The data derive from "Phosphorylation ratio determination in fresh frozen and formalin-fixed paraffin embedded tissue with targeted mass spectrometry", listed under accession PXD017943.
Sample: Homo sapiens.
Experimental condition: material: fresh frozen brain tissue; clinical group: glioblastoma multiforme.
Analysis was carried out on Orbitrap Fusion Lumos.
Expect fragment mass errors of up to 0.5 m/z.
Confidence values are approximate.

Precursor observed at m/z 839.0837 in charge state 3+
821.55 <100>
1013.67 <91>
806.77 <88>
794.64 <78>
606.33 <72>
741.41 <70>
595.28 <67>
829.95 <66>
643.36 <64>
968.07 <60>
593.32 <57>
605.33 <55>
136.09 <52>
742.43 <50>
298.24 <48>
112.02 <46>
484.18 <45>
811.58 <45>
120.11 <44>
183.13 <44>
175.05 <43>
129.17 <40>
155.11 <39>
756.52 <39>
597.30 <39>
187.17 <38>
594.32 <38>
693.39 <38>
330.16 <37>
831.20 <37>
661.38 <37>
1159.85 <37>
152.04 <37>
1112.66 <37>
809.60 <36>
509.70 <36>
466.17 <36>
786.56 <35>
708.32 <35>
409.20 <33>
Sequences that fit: no confident match